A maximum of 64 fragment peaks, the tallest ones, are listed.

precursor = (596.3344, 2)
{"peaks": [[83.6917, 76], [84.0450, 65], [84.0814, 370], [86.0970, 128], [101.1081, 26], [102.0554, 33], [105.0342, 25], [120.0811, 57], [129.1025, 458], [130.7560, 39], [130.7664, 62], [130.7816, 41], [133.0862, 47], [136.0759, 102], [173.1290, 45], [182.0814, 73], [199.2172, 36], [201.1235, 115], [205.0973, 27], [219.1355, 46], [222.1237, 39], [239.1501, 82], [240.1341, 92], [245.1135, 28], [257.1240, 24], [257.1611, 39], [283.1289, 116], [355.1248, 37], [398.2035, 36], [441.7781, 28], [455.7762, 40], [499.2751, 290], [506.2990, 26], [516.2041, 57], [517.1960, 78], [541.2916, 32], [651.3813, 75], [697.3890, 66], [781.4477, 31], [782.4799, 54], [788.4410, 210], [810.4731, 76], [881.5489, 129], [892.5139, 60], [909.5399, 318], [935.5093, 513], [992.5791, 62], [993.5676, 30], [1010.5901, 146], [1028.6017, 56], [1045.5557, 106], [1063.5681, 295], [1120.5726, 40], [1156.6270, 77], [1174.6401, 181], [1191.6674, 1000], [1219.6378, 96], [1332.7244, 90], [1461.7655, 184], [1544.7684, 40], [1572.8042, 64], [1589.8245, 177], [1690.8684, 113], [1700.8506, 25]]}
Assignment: KQFHRIVTY
Chance of being right: 99%
Molecular formula: C56H86N16O13
Mass error: -1.5 ppm
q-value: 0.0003
Source protein: Acyl-coenzyme A diphosphatase NUDT19 (NUDT19, A8MXV4)
Taxon: Homo sapiens
Order not fixed by the main ion series: none
Matched peaks:
| m/z | ion |
|---|---|
| 84.0450 | immonium Q-NH3 |
| 84.0814 | immonium K-NH3 |
| 86.0970 | immonium L/I |
| 101.1081 | a_1 |
| 120.0811 | immonium F |
| 136.0759 | immonium Y |
| 182.0814 | y_1 |
| 239.1501 | b_2-H2O |
| 240.1341 | b_2-NH3 |
| 257.1611 | b_2 |
| 283.1289 | y_2 |
| 541.2916 | b_4 |
| 651.3813 | y_5 |
| 697.3890 | b_5 |
| 782.4799 | a_6 |
| 788.4410 | y_6 |
| 810.4731 | b_6 |
| 881.5489 | a_7 |
| 892.5139 | b_7-NH3 |
| 909.5399 | b_7 |
| 935.5093 | y_7 |
| 992.5791 | b_8-H2O |
| 993.5676 | b_8-NH3 |
| 1010.5901 | b_8 |
| 1045.5557 | y_8-H2O |
| 1063.5681 | y_8 |
| 1191.6674 | prec |

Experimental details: Taxonomy: Homo sapiens. Sample details: material: lung tumor tissue; clinical group: non-small cell lung carcinoma; extract: MHC class I immunoprecipitation (W6/32), eluted peptides. No protease digestion was performed before the peptides were measured. The mass spectrometer used for acquisition was orbitrap.